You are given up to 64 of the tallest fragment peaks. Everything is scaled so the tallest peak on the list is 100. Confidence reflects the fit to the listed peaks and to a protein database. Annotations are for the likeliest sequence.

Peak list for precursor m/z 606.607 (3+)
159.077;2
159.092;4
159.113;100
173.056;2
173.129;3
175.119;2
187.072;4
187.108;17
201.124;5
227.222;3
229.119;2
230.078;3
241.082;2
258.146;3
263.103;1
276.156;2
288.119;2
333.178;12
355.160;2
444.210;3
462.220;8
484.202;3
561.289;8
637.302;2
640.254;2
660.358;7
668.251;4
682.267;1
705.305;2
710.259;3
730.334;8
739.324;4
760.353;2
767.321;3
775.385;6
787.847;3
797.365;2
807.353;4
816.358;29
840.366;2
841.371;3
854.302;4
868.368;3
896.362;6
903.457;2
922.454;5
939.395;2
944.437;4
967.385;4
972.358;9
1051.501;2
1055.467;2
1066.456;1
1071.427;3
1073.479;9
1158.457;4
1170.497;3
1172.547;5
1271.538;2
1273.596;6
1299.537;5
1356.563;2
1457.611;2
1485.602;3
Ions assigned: 276.156 = y2 +EK | 333.178 = y3 +G | 462.220 = y4 +E | 561.289 = y5 +V | 660.358 = y6 +V | 775.385 = y7 +D | 922.454 = y8 +F | 1073.479 = y9 +E[Cation:Na] | 1172.547 = y10 +V | 1273.596 = y11 +T | 637.302 = y11++ | 730.334 = y13++ +GE | 787.847 = y14++ +D | 816.358 = y15++ +G | 187.108 = b2 +SV | 896.362 = b9 | 1158.457 = b11 +FD | 258.146 = y2-H2O | 444.210 = y4-H2O | 1055.467 = y9-H2O | 807.353 = y15-H2O++ | 159.113 = a2 | 868.368 = a9 | 159.077 = internal GE-CO | 173.056 = internal GD | 173.129 = internal TV-CO | 187.072 = internal GE | 201.124 = internal TV | 229.119 = internal VE | 230.078 = internal GDG | 263.103 = internal FD | 288.119 = internal GET
Proposed sequence: SVGDGETVEFDVVEGEK plus a sodium ion in place of a proton (+21.982 Da), site not determined
How sure: probable
Observed mass: 1816.799 Da

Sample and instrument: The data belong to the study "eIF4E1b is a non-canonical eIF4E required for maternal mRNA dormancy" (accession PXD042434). Sampled organism(s): Danio rerio. The sample was digested using trypsin. Peptides were fragmented with HCD.